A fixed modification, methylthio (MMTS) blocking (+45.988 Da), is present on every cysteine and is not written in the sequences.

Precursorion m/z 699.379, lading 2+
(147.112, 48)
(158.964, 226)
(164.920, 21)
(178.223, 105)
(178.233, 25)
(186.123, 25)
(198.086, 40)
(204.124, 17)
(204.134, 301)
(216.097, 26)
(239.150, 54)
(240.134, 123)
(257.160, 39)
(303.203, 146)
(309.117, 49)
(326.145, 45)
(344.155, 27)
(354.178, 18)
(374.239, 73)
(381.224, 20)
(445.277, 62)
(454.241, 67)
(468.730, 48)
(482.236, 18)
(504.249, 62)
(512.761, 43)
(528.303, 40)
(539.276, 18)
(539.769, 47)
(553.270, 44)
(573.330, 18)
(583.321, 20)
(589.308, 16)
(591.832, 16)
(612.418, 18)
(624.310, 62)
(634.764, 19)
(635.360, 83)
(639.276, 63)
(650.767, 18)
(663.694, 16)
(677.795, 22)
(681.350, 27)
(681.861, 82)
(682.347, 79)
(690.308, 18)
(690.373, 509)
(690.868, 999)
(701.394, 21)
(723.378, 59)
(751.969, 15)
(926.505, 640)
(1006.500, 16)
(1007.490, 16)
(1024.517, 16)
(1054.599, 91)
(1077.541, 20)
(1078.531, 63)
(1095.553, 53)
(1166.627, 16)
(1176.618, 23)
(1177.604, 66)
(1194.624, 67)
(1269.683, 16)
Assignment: QSQKPQQQAAVGK
Confidence in the match: very strong
Competing matches: none
Modified residues: none; Calculated mass: 1396.7423 Da; Share of listed intensity explained: 76%; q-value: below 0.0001; Protein: PHD finger protein 3 (Phf3, B2RQG2); Protein's organism: Mus musculus; Neutral mass: 1396.743 Da
What each peak is:
y1	147.112
y2-H2O	186.123
b2-H2O	198.086
y2	204.134
b2	216.097
int. QK	257.160
y3	303.203
b3-H2O	326.145
b3	344.155
int. PQQ	354.178
y4	374.239
y5	445.277
b4-H2O	454.241
b8-NH3++	468.730
int. PQQQ	482.236
b9-NH3++	504.249
b9++	512.761
b10-H2O++	539.276
b10-NH3++	539.769
int. PQQQA	553.270
y6	573.330
y11-NH3++	583.321
y11++	591.832
int. PQQQAA	624.310
precursor-H2O++	690.373
precursor-NH3++	690.868
y7	701.394
y9	926.505
b9-H2O	1006.500
b9-NH3	1007.490
b9	1024.517
y10	1054.599
b10-H2O	1077.541
b10-NH3	1078.531
b10	1095.553
a11	1166.627
b11-H2O	1176.618
b11-NH3	1177.604
b11	1194.624
y12	1269.683

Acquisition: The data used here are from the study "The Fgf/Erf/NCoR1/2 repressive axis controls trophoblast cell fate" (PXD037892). Species of origin: Mus musculus. The sample: strain: TSGFP trophoblast stem cell line; material: trophoblast stem cells; genotype: Tbl1x-3xFlag overexpression; treatment: PD0325901; dose: 3 µM; extract: anti-FLAG co-immunoprecipitation of nuclear extract, on-bead digest; method: Orbitrap Fusion Lumos. Digestion was done with trypsin. Fragmentation type: HCD.